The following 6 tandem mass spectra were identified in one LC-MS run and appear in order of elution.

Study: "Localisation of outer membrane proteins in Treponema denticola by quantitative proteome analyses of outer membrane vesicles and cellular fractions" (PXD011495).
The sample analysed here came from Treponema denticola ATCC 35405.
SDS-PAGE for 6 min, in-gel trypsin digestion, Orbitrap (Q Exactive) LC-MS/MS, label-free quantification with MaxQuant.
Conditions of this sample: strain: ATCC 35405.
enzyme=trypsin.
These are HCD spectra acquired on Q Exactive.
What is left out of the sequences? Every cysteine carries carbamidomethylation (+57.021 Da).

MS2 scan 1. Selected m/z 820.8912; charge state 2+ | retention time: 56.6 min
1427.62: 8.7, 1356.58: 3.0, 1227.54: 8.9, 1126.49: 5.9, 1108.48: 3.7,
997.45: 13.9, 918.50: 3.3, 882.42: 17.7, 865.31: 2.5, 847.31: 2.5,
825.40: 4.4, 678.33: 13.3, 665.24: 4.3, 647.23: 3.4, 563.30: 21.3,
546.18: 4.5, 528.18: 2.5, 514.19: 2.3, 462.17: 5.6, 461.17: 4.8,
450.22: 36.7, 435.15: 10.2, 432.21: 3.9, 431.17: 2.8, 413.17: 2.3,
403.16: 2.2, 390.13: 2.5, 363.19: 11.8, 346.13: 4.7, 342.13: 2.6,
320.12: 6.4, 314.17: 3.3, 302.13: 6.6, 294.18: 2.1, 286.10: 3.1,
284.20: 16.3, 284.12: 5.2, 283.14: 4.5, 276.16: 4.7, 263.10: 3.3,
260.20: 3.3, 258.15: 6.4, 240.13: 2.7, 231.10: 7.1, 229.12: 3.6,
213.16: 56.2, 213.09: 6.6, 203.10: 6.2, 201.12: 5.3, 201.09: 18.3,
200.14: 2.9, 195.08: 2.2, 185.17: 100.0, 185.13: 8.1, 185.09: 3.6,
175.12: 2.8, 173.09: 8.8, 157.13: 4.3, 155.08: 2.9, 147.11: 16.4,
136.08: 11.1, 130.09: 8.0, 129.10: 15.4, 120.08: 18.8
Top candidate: VIAETEDGFDISSEK at M+1 - almost certain, 99%
Modifications: none; Chemical formula: C70H110N16O29; Precursor neutral mass: 1639.768 Da (M+1 peak)
Ions assigned:
147.11,y1
276.16,y2
363.19,y3
450.22,y4
563.30,y5
678.33,y6
825.40,y7
882.42,y8
997.45,y9
1126.49,y10
1227.54,y11
1356.58,y12
1427.62,y13
213.16,b2
284.20,b3
129.10,y1-H2O
130.09,y1-NH3
258.15,y2-H2O
432.21,y4-H2O
1108.48,y10-H2O
185.17,a2
157.13,internal IA-CO
173.09,internal AE-CO
185.13,internal IA
201.09,internal AE
201.12,internal IS
203.10,internal ET-CO
213.09,internal ET-H2O
229.12,internal DI
231.10,internal ET
263.10,internal FD
284.12,internal AET-H2O
302.13,internal AET
314.17,internal IAE
320.12,internal DGF
346.13,internal TED
435.15,internal DGFD
120.08,F immonium

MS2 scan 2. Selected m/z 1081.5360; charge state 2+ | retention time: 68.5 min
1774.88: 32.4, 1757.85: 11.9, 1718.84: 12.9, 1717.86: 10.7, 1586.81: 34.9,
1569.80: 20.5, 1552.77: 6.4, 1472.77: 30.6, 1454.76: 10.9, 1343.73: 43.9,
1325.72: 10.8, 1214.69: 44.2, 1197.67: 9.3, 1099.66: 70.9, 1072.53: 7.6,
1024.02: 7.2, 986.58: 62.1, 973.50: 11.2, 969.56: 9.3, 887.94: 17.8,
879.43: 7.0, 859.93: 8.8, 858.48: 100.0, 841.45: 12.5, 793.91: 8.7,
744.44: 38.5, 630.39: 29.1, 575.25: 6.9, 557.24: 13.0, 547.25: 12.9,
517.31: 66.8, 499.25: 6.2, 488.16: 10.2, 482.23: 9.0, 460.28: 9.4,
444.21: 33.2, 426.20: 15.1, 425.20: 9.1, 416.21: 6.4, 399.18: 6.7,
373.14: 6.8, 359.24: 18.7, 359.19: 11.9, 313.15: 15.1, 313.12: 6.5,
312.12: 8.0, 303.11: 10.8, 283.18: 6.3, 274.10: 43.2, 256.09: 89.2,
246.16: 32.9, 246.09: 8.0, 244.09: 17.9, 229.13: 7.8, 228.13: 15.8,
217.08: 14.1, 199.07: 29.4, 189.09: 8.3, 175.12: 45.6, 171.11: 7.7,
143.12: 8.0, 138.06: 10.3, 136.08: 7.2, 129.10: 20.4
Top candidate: DTGLGMNEEDLKNNLGTIAR at M+1 - almost certain, 99%
Modifications: none; Chemical formula: C88H149N27O34S; Precursor neutral mass: 2161.057 Da (M+1 peak)
Ions assigned:
175.12,y1
246.16,y2
359.24,y3
460.28,y4
517.31,y5
630.39,y6
744.44,y7
858.48,y8
986.58,y9
1099.66,y10
1214.69,y11
1343.73,y12
1472.77,y13
1586.81,y14
793.91,y14++
1717.86,y15
1774.88,y16
887.94,y16++
217.08,b2
274.10,b3
444.21,b5
575.25,b6
229.13,y2-NH3
841.45,y8-NH3
969.56,y9-NH3
1197.67,y11-NH3
1325.72,y12-H2O
1454.76,y13-H2O
1569.80,y14-NH3
1757.85,y16-NH3
879.43,y16-NH3++
199.07,b2-H2O
256.09,b3-H2O
426.20,b5-H2O
557.24,b6-H2O
189.09,a2
416.21,a5
547.25,a6
143.12,internal GL-CO
171.11,internal GL
228.13,internal NL
244.09,internal NE
246.09,internal MN
303.11,internal GMN
373.14,internal NEE
488.16,internal NEED

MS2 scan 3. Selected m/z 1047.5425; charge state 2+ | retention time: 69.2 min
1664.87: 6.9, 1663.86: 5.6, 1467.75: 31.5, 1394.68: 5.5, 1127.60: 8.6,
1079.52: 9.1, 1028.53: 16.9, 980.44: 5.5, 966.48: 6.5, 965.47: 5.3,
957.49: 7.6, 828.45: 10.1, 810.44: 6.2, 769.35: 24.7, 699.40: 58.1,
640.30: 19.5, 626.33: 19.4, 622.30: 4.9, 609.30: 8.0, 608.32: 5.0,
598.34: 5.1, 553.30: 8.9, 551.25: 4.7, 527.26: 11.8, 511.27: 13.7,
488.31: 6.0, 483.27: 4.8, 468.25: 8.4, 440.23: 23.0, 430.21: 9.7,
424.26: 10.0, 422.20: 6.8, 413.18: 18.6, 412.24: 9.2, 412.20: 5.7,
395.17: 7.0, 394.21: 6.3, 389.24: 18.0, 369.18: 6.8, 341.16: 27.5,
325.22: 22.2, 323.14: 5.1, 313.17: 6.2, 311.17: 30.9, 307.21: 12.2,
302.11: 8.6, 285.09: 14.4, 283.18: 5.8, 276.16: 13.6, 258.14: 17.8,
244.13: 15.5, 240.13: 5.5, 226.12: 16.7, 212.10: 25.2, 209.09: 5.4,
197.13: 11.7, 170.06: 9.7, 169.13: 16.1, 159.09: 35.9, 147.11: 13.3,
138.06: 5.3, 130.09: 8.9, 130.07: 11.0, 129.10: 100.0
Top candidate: WDKPVPGWVAEEPNVIEK at M+1 - almost certain, 99%
Modifications: none; Chemical formula: C98H145N23O28; Precursor neutral mass: 2093.070 Da (M+1 peak)
Ions assigned:
147.11,y1
276.16,y2
389.24,y3
488.31,y4
699.40,y6
828.45,y7
957.49,y8
1028.53,y9
1127.60,y10
1467.75,y13
1663.86,y15
302.11,b2
430.21,b3
527.26,b4
626.33,b5
966.48,b8
1394.68,b12
129.10,y1-H2O
130.09,y1-NH3
258.14,y2-H2O
810.44,y7-H2O
412.20,b3-H2O
413.18,b3-NH3
608.32,b5-H2O
609.30,b5-NH3
965.47,b17-NH3++
598.34,a5
169.13,internal PV-CO
197.13,internal PV
212.10,internal PN
244.13,internal DK
311.17,internal PNV
325.22,internal KPV
341.16,internal PGW
424.26,internal PNVI
440.23,internal VPGW
511.27,internal PGWVA
553.30,internal PNVIE
159.09,W immonium
1664.87,y15 iso1

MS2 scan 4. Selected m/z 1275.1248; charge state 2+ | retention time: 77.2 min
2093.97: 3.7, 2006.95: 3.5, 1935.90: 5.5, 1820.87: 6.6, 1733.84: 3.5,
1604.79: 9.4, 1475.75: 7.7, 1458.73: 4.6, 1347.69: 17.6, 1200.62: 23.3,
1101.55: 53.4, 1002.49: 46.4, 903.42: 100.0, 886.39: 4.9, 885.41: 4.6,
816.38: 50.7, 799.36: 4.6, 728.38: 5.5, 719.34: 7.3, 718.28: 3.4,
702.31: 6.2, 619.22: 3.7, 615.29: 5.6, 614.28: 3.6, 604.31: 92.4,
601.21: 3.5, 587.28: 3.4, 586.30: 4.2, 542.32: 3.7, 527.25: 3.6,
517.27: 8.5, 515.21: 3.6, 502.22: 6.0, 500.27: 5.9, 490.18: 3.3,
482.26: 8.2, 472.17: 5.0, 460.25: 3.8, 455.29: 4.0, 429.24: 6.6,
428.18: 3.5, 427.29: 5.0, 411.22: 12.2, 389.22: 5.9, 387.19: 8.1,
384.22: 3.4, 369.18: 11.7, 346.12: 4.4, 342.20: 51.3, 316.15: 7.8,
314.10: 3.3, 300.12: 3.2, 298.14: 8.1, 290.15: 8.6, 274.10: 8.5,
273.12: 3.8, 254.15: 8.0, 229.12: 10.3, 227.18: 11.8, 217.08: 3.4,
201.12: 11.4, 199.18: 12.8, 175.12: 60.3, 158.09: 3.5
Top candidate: ILDLSADSEEQFVVVSPDSGAVDR at M+1 - almost certain, 99%
Modifications: none; Chemical formula: C109H174N28O42; Precursor neutral mass: 2548.235 Da (M+1 peak)
Ions assigned:
175.12,y1
290.15,y2
389.22,y3
460.25,y4
517.27,y5
604.31,y6
719.34,y7
816.38,y8
903.42,y9
1002.49,y10
1101.55,y11
1200.62,y12
1347.69,y13
1475.75,y14
1604.79,y15
1733.84,y16
1820.87,y17
1935.90,y18
2006.95,y19
2093.97,y20
227.18,b2
342.20,b3
455.29,b4
542.32,b5
728.38,b7
158.09,y1-NH3
273.12,y2-NH3
586.30,y6-H2O
587.28,y6-NH3
702.31,y7-NH3
799.36,y8-NH3
885.41,y9-H2O
886.39,y9-NH3
1458.73,y14-NH3
199.18,a2
427.29,a4
201.12,internal LS
217.08,internal SE
229.12,internal LD
274.10,internal SAD
298.14,internal DLS-H2O
300.12,internal SPD
316.15,internal DLS
346.12,internal SEE
428.18,internal PDSGA
429.24,internal LDLS
527.25,internal PDSGAV

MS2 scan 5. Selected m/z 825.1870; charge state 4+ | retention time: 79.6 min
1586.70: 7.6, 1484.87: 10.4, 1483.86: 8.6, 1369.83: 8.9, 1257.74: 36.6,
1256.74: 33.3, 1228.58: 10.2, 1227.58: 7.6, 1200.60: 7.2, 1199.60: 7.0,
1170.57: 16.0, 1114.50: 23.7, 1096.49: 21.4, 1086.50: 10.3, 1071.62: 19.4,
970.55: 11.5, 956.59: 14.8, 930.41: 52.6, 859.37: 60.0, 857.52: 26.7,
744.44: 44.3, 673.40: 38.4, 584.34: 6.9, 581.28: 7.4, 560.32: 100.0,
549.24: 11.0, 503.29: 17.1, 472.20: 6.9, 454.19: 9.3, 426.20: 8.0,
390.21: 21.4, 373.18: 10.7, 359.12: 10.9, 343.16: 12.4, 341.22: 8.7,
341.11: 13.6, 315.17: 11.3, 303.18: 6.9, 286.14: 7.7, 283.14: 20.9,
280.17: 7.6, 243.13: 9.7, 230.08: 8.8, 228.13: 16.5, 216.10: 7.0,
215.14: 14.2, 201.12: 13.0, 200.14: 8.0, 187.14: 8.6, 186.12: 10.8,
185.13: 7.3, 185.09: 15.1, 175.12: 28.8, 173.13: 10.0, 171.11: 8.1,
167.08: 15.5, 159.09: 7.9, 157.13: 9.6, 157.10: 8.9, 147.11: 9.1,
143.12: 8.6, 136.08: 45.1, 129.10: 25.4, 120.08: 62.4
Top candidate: FYNRYDAPSIEGGDILNIGKDVLAIGLSQR at M+3 - highly likely, 90%; alternatively FYNRYDAPSIEGGDILN(deam)IGKDVLAIGLSQR at M+2 - less likely, 10%
Modifications: none; Chemical formula: C147H232N40O46; Precursor neutral mass: 3296.719 Da (M+3 peak)
Ions assigned (best match):
175.12,y1
303.18,y2
390.21,y3
503.29,y4
560.32,y5
673.40,y6
744.44,y7
857.52,y8
956.59,y9
1071.62,y10
1256.74,y12
1369.83,y13
1483.86,y14
581.28,b4
859.37,b6
930.41,b7
1114.50,b9
1227.58,b10
373.18,y3-NH3
1096.49,b9-H2O
549.24,b9-NH3++
283.14,a2
1086.50,a9
143.12,internal IG-CO
157.10,internal PS-CO
157.13,internal LA-CO
167.08,internal PS-H2O
171.11,internal IG
173.13,internal SI-CO
185.09,internal PS
185.13,internal LA
186.12,internal GK
200.14,internal LN-CO
201.12,internal SI
215.14,internal IE-CO
216.10,internal SQ
228.13,internal LN
230.08,internal GGD
243.13,internal IE
341.22,internal ILN
343.16,internal GGDI
359.12,internal EGGD
120.08,F immonium
136.08,Y immonium
1228.58,b10 iso1
1257.74,y12 iso1
1484.87,y14 iso1

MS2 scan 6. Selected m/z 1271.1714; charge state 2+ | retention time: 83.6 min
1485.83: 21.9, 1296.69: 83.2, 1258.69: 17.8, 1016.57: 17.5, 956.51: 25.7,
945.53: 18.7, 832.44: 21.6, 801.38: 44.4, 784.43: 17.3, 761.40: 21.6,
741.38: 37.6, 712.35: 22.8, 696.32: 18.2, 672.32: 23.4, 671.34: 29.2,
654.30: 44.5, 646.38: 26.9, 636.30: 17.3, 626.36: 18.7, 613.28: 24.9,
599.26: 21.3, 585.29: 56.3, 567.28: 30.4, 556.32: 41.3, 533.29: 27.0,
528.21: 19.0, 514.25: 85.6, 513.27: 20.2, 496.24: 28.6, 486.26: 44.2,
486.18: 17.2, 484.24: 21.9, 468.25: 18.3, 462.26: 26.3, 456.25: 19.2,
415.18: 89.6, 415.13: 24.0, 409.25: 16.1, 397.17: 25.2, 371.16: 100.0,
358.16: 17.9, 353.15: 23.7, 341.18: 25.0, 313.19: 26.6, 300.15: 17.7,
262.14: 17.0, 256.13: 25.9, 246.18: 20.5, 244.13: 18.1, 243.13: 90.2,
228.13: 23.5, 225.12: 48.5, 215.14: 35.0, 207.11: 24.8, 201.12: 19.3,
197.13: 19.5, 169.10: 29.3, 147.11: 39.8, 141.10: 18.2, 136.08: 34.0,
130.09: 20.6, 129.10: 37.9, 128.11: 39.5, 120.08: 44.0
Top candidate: IDPASDIETINIELALADLASLDK at M+1 - almost certain, 98%
Modifications: none; Chemical formula: C111H186N26O41; Precursor neutral mass: 2540.328 Da (M+1 peak)
Ions assigned:
147.11,y1
262.14,y2
462.26,y4
533.29,y5
646.38,y6
761.40,y7
832.44,y8
945.53,y9
1016.57,y10
1258.69,y12
1485.83,y14
484.24,b5
599.26,b6
712.35,b7
129.10,y1-H2O
130.09,y1-NH3
244.13,y2-H2O
201.12,a2
456.25,a5